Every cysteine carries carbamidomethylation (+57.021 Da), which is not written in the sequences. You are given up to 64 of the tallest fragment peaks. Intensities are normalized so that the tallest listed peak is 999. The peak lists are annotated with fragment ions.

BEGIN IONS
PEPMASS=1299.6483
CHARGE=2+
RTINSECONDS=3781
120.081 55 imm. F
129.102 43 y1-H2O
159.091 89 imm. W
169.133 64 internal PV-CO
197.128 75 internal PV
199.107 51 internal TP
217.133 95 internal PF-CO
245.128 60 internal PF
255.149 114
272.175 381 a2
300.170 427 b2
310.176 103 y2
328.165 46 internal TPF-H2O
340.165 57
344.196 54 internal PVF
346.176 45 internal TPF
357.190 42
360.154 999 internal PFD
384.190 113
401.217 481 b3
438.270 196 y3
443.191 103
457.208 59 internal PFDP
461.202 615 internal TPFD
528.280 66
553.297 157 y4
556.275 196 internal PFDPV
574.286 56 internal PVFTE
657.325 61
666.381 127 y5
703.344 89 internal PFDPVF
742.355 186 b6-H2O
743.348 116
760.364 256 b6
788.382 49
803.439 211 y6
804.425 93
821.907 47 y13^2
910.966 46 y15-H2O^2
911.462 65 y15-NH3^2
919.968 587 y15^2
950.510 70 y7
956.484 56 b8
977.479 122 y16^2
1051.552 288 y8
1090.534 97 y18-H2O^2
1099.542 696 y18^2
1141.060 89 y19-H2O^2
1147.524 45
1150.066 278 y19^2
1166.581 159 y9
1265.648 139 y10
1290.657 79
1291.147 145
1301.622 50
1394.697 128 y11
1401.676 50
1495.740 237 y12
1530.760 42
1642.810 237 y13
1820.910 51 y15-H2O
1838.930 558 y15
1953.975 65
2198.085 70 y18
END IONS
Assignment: WLTPFDPVFTEVDTFHLDKYK
Certainty: 99%
Mass error: -0.8 ppm | Matched intensity: 88% | Cleavages seen: 16 of 20

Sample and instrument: Organism(s): Homo sapiens. Proteins were digested with trypsin. Fragmentation: HCD.